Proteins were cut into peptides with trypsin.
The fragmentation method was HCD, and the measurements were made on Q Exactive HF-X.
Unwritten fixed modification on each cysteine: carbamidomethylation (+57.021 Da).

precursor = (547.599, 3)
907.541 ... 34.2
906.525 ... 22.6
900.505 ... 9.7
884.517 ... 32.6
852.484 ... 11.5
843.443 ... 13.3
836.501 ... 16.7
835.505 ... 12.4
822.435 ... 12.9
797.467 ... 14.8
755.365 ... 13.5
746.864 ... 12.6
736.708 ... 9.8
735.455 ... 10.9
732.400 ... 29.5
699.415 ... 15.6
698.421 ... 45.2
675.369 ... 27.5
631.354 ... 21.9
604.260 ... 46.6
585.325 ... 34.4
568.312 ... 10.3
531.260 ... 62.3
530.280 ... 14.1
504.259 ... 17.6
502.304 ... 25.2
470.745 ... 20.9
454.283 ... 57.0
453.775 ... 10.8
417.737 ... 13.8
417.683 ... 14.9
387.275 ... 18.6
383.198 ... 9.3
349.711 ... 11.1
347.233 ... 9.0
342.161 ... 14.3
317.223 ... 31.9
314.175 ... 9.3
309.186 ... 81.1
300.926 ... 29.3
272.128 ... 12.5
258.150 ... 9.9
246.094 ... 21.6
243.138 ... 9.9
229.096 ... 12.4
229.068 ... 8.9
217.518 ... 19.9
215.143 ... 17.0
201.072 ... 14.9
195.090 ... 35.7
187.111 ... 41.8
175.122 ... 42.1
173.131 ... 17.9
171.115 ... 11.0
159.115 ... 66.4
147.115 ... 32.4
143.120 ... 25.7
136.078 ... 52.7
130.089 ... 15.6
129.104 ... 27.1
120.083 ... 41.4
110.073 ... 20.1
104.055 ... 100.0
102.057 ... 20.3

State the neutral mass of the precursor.
Result 1639.775 Da; calc: (m/z − 1.00728) × 3.

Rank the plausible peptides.
MNNM[+15.9949]SYSVLMHGLK
Match confidence: 99%
Competing matches: none found

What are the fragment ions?
mz,ion
147.115,y1 +K
317.223,y3 +GL
159.115,y3^2
454.283,y4 +H
585.325,y5 +M
349.711,y6^2 +L
884.517,y8 +SV
755.365,y13^2
246.094,b2 +MN
129.104,y1-18
130.089,y1-17
746.864,y13-17^2
229.068,b2-17
104.055,immonium M
110.073,immonium H
136.078,immonium Y

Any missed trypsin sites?
No.

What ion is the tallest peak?
At m/z 104.055 the ion is immonium M, which denotes the immonium ion of methionine.

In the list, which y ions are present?
y1, y3, y4, y5, y6, y8 and y13.

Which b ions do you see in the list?
b2.